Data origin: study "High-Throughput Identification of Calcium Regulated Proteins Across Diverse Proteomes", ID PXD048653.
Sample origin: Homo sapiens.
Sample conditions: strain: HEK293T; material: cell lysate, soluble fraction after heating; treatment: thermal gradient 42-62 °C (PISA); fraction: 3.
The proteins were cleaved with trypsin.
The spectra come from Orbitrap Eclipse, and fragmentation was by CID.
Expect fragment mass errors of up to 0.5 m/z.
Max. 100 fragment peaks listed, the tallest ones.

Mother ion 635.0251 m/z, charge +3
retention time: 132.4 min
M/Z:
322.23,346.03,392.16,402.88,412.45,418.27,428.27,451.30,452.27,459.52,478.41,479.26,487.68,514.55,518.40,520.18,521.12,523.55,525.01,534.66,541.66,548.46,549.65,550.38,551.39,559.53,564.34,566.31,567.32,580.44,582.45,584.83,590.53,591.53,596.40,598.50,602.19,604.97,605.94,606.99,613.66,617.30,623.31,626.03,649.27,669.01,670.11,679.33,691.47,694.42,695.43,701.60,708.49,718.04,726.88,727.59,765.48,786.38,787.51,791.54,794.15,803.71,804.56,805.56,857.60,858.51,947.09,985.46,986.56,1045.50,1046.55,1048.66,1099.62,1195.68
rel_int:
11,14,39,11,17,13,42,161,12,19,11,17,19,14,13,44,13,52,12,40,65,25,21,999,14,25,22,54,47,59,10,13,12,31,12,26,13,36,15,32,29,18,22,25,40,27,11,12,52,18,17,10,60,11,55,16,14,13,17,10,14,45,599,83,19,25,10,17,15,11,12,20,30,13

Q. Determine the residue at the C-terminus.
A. Lysine [K].

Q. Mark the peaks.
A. 580.44 [y2 +EK(tmtpro)], 708.49 [y3 +Q], 428.27 [y4++ +M(ox)], 1099.62 [y6 +PF], 550.38 [y6++], 606.99 [y7++ +I], 804.56 [b4], 726.88 [b9++], 451.30 [y1 or b5++], 805.56 [b4 M+1]

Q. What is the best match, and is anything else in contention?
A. (tmtpro)-ISWIPFM(ox)QEK(tmtpro), very strong